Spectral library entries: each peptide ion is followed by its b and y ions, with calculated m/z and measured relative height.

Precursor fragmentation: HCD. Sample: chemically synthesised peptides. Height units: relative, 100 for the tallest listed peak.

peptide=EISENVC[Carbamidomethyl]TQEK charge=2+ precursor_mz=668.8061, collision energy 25
147.1128  6 "y1"
243.1339  25 "b2"
276.1554  8 "y2"
330.1660  3 "b3"
404.2140  7 "y3"
439.7055  4 "y7²⁺"
459.2086  3 "b4"
504.2267  3 "y8²⁺"
505.2617  19 "y4"
547.7428  25 "y9²⁺"
573.2515  2 "b5"
604.2848  3 "y10²⁺"
665.2923  78 "y5"
672.3199  6 "b6"
764.3607  28 "y6"
832.3505  1 "b7"
878.4036  48 "y7"
1007.4462  18 "y8"
1094.4783  100 "y9"

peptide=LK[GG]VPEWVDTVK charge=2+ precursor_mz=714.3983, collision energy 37
147.1128  15 "y1"
246.1812  4 "y2"
347.2289  13 "y3"
356.2292  20 "b2"
455.2976  37 "b3"
462.2558  22 "y4"
487.2531  5 "y8²⁺"
561.3243  13 "y5"
681.3930  3 "b5"
747.4036  21 "y6"
867.4723  5 "b6"
876.4462  8 "y7"
973.4989  100 "y8"
1072.5674  36 "y9"

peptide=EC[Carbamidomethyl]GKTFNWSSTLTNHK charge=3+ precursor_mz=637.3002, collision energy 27
147.1128  16 "y1"
284.1717  10 "y2"
290.0805  13 "b2"
306.6768  6 "y5²⁺"
357.2007  10 "y6²⁺"
398.2146  11 "y3"
400.7167  21 "y7²⁺"
444.2327  19 "y8²⁺"
499.2623  39 "y4"
512.2213  8 "b8²⁺"
537.2723  11 "y9²⁺"
555.7373  6 "b9²⁺"
576.2446  3 "b5"
594.2938  10 "y10²⁺"
612.3464  35 "y5"
706.3192  3 "b12²⁺"
713.3940  39 "y6"
718.3519  8 "y12²⁺"
723.3130  2 "b6"
800.4261  100 "y7"
810.9101  40 "y14²⁺"
837.3560  16 "b7"
882.3939  6 "b15²⁺"
887.4581  73 "y8"
890.9254  6 "y15²⁺"
1023.4353  3 "b8"
1073.5375  11 "y9"

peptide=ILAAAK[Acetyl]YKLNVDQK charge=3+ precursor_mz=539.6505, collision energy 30
147.1128  9 "y1"
227.1754  18 "b2"
275.1714  10 "y2"
298.2125  2 "b3"
390.1983  2 "y3"
489.2667  1 "y4"
589.3324  5 "y9²⁺"
603.3097  3 "y5"
624.8510  14 "y10²⁺"
660.3695  20 "y11²⁺"
695.8881  100 "y12²⁺"
716.3937  6 "y6"
752.4301  32 "y13²⁺"
844.4887  7 "y7"
1007.5520  8 "y8"

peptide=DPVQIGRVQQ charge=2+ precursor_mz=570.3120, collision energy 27
147.0764  18 "y1"
213.0870  34 "b2"
275.1350  8 "y2"
312.1554  52 "b3"
374.2034  2 "y3"
383.7140  4 "b7²⁺"
414.7379  5 "y7²⁺"
433.2481  2 "b8²⁺"
440.2140  57 "b4"
464.2722  7 "y8²⁺"
497.2774  24 "b9²⁺"
512.7985  20 "y9²⁺"
530.3045  5 "y4"
553.2980  29 "b5"
587.3260  93 "y5"
610.3195  2 "b6"
700.4100  88 "y6"
766.4206  10 "b7"
828.4686  100 "y7"
865.4890  14 "b8"
927.5370  21 "y8"
993.5476  16 "b9"

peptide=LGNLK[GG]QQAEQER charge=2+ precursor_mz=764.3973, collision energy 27
171.1128  2 "b2"
175.1190  15 "y1"
285.1557  32 "b3"
304.1616  10 "y2"
398.2398  13 "b4"
432.2201  20 "y3"
561.2627  23 "y4"
565.7811  15 "y8²⁺"
622.3231  24 "y9²⁺"
632.2998  39 "y5"
640.3777  32 "b5"
679.3445  28 "y10²⁺"
707.8553  31 "y11²⁺"
760.3584  50 "y6"
768.4363  16 "b6"
888.4170  100 "y7"
896.4948  11 "b7"
967.5320  10 "b8"
1096.5746  6 "b9"
1130.5549  55 "y8"
1224.6332  3 "b10"
1243.6389  9 "y9"
1353.6757  5 "b11"

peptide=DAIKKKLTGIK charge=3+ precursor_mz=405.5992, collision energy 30
147.1128  100 "y1"
187.0713  37 "b2"
260.1969  12 "y2"
317.2183  16 "y3"
330.2262  7 "y6²⁺"
342.7238  14 "b6²⁺"
394.2737  15 "y7²⁺"
399.2658  17 "b7²⁺"
418.2660  51 "y4"
458.3211  74 "y8²⁺"
478.3004  15 "b9²⁺"
514.8632  83 "y9²⁺"
531.3501  34 "y5"
534.8424  22 "b10²⁺"
659.4450  26 "y6"
684.4403  5 "b6"
787.5400  33 "y7"
915.6349  6 "y8"